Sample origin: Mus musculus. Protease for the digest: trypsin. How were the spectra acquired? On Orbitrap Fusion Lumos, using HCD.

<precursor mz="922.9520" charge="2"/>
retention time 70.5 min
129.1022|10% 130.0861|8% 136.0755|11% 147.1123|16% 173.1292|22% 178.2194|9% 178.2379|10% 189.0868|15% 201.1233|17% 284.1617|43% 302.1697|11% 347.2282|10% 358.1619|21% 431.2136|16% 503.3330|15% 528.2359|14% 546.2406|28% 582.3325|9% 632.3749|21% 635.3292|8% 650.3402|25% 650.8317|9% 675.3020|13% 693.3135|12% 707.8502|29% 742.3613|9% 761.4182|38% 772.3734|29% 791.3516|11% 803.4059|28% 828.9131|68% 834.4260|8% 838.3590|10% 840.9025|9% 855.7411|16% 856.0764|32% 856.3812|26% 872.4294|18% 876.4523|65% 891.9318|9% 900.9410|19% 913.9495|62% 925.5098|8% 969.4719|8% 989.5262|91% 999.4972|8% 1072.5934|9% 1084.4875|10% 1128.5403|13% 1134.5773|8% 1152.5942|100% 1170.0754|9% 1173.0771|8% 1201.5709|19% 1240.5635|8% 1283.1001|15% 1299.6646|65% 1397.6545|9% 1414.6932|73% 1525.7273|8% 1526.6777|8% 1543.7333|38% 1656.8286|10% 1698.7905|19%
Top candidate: TSLEDFYLDEERTVK
Chance of being right: 99%
Modifications: none
Elemental formula: C81H125N19O30
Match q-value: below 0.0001
Protein: Pigment epithelium-derived factor (SERPINF1, Q95121)
Protein positions: 224-238
Protein's organism: Bos taurus
Neutral mass: 1843.889 Da
Residues whose order the peaks leave open: T13-V14
Assignments:
129.1022: y1-H2O
130.0861: y1-NH3
136.0755: Y immonium
147.1123: y1
173.1292: SL-CO internal
189.0868: b2
201.1233: SL internal
284.1617: b3-H2O
302.1697: b3
347.2282: y3
358.1619: LED internal
431.2136: b4
503.3330: y4
528.2359: b5-H2O
546.2406: b5
632.3749: y5
650.3402: y10++
675.3020: b6-H2O
693.3135: b6
707.8502: y11++
761.4182: y6
772.3734: y12++
791.3516: b13-H2O++
828.9131: y13++
838.3590: b7-H2O
840.9025: b14-H2O++
856.3812: b7
872.4294: y14++
876.4523: y7
913.9495: parent-H2O++
969.4719: b8
989.5262: y8
1084.4875: b9
1134.5773: y9-H2O
1152.5942: y9
1299.6646: y10
1397.6545: y11-NH3
1414.6932: y11
1525.7273: y12-H2O
1543.7333: y12
1656.8286: y13
1698.7905: b14